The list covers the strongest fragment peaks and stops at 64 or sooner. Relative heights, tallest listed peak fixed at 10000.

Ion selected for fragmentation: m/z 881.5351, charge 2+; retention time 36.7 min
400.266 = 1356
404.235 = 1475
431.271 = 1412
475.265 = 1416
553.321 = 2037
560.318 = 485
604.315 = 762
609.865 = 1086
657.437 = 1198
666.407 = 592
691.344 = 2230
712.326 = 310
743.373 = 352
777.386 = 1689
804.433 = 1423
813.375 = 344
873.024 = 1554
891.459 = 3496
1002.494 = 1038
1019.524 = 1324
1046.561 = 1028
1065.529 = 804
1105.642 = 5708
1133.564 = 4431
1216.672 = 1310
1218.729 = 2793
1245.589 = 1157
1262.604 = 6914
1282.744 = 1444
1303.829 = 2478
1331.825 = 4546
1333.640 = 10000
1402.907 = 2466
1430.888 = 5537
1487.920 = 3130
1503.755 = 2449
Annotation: 431.271 (y4+); 657.437 (y6+ +LL); 1282.744 (y13+); 1105.642 (b11+); 553.321 (b11++); 1218.729 (b12+ +L); 609.865 (b12++); 1331.825 (b13+ +L); 666.407 (b13++); 1430.888 (b14+ +V); 1487.920 (b15+ +G); 873.024 (precursor-NH3++)
Proposed peptide: LRPIPVGVSADLLVGQK 90%
Mods: none
Elemental formula: C80H140N22O22
Calculated mass: 1761.0513 Da
Share of listed intensity explained: 38%
Bond coverage: 6 of 16
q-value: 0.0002
Observed mass: 1761.056 Da
Further peaks fit a co-eluting peptide: VSAGLAENQSLSEAWAK [z=2] - 404.235 (y3+); 604.315 (y5+); 691.344 (y6+); 804.433 (y7+); 891.459 (y8+); 1019.524 (y9+); 1133.564 (y10+); 1262.604 (y11+); 1333.640 (y12+); 1503.755 (y14+)

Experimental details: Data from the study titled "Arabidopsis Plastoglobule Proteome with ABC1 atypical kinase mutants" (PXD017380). Organism(s): Arabidopsis thaliana. The sample: strain: Col-0; time: 2.5 weeks growth; medium: soil, 16 hour photoperiod. Protease: trypsin. Data were collected on Q Exactive.